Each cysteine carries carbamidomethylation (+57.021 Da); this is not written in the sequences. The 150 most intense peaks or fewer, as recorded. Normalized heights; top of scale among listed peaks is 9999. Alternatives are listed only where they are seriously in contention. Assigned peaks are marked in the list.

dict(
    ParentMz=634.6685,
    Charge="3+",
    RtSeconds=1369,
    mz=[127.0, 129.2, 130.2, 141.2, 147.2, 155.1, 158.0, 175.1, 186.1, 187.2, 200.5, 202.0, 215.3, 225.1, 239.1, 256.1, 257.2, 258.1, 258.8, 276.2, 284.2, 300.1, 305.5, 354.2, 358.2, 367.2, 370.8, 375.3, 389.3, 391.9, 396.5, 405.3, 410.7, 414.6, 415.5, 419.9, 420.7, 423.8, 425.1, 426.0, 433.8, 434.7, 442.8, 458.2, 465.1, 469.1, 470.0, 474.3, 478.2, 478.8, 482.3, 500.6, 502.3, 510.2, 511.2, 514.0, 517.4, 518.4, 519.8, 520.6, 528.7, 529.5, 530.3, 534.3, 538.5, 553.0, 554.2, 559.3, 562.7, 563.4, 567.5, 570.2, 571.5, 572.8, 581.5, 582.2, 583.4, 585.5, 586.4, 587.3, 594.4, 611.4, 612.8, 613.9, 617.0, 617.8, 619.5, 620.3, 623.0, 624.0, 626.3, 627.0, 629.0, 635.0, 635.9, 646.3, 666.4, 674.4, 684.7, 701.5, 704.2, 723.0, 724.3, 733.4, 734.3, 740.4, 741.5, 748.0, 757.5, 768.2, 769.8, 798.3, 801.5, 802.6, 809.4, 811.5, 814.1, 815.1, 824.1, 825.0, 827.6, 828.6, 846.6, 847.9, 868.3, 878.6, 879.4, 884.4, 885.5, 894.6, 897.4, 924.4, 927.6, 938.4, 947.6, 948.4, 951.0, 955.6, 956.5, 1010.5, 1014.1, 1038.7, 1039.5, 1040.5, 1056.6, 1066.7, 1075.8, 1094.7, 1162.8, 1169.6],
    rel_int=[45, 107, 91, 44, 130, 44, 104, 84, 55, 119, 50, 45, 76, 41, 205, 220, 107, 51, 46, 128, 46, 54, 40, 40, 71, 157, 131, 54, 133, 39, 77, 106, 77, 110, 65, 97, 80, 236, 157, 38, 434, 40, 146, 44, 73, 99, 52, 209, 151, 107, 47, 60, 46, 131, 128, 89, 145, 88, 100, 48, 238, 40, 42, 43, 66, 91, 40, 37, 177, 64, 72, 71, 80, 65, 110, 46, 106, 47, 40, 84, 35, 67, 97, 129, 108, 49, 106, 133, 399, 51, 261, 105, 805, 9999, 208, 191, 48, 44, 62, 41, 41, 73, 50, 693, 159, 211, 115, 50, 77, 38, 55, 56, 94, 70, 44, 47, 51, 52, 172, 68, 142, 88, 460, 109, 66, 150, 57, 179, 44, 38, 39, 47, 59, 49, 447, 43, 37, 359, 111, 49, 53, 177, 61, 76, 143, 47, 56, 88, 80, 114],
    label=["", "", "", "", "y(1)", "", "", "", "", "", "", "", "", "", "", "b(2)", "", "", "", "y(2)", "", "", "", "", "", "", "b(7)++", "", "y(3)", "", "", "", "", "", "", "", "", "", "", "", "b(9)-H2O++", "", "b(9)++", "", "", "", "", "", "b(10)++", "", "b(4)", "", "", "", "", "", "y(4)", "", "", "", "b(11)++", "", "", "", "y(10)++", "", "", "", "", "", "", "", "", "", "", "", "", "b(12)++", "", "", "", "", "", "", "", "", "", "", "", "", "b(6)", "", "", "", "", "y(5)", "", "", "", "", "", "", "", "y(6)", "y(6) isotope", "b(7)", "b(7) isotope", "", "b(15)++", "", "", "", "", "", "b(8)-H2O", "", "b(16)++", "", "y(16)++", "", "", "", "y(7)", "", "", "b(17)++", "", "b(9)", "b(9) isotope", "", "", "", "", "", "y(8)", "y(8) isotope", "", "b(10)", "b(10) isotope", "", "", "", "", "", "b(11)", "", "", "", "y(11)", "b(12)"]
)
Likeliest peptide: VRPESGNSGATLSEKLEK (confidence 99%)
Mods: none
Chemical formula: C79H136N24O30
Calculated mass: 1900.9854 Da
Error: -0.9 ppm
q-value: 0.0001
Measured neutral mass: 1900.984 Da

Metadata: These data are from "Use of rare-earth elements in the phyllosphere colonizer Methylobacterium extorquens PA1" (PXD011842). The biological source of the sample is Methylorubrum extorquens PA1. Conditions of this sample: strain: PA1; material: bacterial cells; setting: in planta (Arabidopsis thaliana phyllosphere). Peptides were produced with trypsin as the protease. The instrument was Orbitrap Fusion, and the fragmentation method was HCD. Fragment masses are of low resolution, good to about 0.5 m/z.